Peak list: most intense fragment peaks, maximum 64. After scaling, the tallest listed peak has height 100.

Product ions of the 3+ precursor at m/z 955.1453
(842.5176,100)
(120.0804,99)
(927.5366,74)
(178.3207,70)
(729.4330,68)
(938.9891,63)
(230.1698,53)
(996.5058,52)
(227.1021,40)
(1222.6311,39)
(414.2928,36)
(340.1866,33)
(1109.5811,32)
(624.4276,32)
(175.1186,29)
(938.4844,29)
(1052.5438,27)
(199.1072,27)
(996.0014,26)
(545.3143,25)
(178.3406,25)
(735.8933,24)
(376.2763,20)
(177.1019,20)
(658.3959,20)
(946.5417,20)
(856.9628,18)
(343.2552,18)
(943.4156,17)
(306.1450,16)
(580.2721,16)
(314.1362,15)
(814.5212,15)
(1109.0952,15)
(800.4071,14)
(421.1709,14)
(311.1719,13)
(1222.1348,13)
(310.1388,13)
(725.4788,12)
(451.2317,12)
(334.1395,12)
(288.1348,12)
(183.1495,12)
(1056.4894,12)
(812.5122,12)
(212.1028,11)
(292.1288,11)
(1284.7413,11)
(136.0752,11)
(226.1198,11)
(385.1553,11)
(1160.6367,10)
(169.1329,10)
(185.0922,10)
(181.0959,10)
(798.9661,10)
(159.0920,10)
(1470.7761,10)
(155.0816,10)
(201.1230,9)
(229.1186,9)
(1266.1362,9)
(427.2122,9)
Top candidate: (ac)-SGFSPELIDYLEGK(tmt)ISFEEFER
Posterior probability: 99%
Elemental formula: C129[13C]4H196N27[15N]O42
Theoretical neutral mass: 2862.4166 Da
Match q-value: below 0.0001
Source protein: General transcription factor 3C polypeptide 3 (GTF3C3, Q9Y5Q9)
Location: 2-23
Protein's organism: Homo sapiens
Marked peaks: imm F = 120.0804 | imm Y = 136.0752 | y1 = 175.1186 | y3^2 = 226.1198 | whole tag = 230.1698 | internal GFS = 292.1288 | a3 = 306.1450 | internal SPE = 314.1362 | b3 = 334.1395 | internal PEL = 340.1866 | b4 = 421.1709 | y3 = 451.2317 | y4 = 580.2721 | y10^2 = 735.8933 | y11^2 = 800.4071 | y12^2 = 856.9628 | y13^2 = 938.4844 | y13^2 M+1 = 938.9891 | y7 = 943.4156 | y14^2 = 996.0014 | y14^2 M+1 = 996.5058 | y15^2 = 1052.5438 | y8 = 1056.4894 | y16^2 = 1109.0952 | y18^2 = 1222.1348 | y10 = 1470.7761

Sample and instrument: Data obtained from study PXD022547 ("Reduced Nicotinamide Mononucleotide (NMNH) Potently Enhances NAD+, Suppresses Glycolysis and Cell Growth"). Source species: Homo sapiens. Sample details: material: cultured cells. Protein cleavage by trypsin. Mass spectrometer Orbitrap Fusion Lumos, fragmentation HCD.